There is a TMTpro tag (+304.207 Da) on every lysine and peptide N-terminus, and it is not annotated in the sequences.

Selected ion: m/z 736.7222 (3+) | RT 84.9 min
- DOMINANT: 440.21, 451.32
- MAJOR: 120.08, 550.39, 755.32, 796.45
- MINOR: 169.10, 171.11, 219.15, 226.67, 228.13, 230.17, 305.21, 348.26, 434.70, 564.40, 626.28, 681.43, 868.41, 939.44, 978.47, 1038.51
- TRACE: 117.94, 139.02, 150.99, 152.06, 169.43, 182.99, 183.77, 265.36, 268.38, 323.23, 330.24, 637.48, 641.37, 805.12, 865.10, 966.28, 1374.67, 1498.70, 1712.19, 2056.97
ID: C(diox)GEEIAVQFVDMVK
Probability: 90%
Theoretical neutral mass: 2207.1463 Da | Precursor mass error: -0.7 ppm | Bond coverage: 10 of 13 | Protein: D-3-phosphoglycerate dehydrogenase (PHGDH, O43175) | Organism: Homo sapiens | Observed mass: 2207.145 Da
Annotated peaks:
- 451.32: y1
- 550.39: y2
- 681.43: y3
- 796.45: y4
- 440.21: b1
- 626.28: b3
- 755.32: b4
- 868.41: b5
- 939.44: b6
- 1038.51: b7
- 171.11: AV internal
- 228.13: VQ internal
- 120.08: F immonium
- 305.21: intact tag

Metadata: Sample source (organism): Homo sapiens. The sample: strain: LNCaP; material: nuclear lysate. Enzyme: trypsin. Instrument and fragmentation method: Orbitrap Exploris 480, HCD.